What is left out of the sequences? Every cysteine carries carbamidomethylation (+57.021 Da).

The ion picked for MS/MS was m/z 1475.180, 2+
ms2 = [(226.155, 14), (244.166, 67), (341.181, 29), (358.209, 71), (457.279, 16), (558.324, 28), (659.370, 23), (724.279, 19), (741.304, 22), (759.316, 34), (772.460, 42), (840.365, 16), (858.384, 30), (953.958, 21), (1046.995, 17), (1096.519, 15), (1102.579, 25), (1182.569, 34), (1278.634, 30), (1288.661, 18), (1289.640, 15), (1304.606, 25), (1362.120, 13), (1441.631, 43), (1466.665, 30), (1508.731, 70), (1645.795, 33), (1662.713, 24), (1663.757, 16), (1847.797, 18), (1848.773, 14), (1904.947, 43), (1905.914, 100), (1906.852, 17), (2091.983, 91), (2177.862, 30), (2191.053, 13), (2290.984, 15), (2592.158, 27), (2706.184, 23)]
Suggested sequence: NIDEDTAVGEPYHGYWSQDLTTVNPK, 0.99
Calculated monoisotopic mass: 2948.3464 Da | Explained intensity: 73% | Cleavages seen: 13 of 25 | Source protein: alpha-amylase (SMACR_03618, A0A8S9A1M9) | Position in protein: 87-112 | Taxon: Sordaria macrospora
Annotated peaks: 244.166 [y2], 358.209 [y3], 457.279 [y4], 558.324 [y5], 659.370 [y6], 772.460 [y7], 1102.579 [y10], 1288.661 [y11], 1508.731 [y13], 1645.795 [y14], 1905.914 [y16], 2091.983 [y18], 2191.053 [y19], 759.316 [b7], 858.384 [b8], 1441.631 [b13], 1847.797 [b16], 2290.984 [b20], 2592.158 [b23], 2706.184 [b24], 226.155 [y2-H2O], 341.181 [y3-NH3], 741.304 [b7-H2O], 840.365 [b8-H2O], 1466.665 [prec-NH3 2+]

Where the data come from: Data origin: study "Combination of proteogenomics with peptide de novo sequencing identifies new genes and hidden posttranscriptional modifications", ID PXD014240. Origin (species): Sordaria macrospora. Conditions of this sample: strain: R19027 (wild type); genotype: wild type; genome: PRJNA391581; material: mycelium; time: 7 days; medium: BMM liquid medium; method: trypsin digestion, pH 8. The digest was prepared with trypsin.